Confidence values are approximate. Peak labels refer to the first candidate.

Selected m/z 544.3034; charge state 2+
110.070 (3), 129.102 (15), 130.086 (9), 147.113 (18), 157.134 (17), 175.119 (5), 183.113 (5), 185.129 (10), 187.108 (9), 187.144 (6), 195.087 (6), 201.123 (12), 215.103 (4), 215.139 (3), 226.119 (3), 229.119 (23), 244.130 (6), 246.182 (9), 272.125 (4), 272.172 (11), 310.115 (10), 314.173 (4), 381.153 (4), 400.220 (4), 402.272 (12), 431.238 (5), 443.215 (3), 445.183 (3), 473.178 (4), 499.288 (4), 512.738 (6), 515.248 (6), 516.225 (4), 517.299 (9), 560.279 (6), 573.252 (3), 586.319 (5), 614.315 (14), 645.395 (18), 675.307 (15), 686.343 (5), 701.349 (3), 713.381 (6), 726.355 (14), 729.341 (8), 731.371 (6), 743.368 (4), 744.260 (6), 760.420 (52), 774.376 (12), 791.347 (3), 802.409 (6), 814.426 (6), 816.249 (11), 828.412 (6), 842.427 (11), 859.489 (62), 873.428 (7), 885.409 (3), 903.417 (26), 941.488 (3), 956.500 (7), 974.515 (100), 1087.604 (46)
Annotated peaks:
* 147.113 = y1
* 246.182 = y2
* 402.272 = y4
* 517.299 = y5
* 645.395 = y6
* 760.420 = y7
* 859.489 = y8
* 974.515 = y9
* 229.119 = b2
* 443.215 = b4
* 686.343 = b6
* 842.427 = b8
* 941.488 = b9
* 129.102 = y1-H2O
* 130.086 = y1-NH3
* 499.288 = y5-H2O
* 956.500 = y9-H2O
* 201.123 = a2
* 1087.604 = p
* 187.108 = DV-CO internal
* 215.103 = DV internal
* 244.130 = DK internal
* 272.125 = DGV internal
* 400.220 = KDGV internal
Proposed peptide: IDVDKDGVVK
Certainty: high, 99%
Chemical formula: C47H82N12O17
Explained intensity: 61%
Cleavages seen: 8 of 9
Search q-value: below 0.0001

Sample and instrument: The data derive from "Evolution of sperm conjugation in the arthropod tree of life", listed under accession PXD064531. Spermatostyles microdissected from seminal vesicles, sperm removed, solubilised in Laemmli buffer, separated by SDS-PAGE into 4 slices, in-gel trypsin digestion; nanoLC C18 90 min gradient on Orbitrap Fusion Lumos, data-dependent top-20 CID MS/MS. Digest: trypsin. The peptides were measured on Orbitrap Fusion Lumos.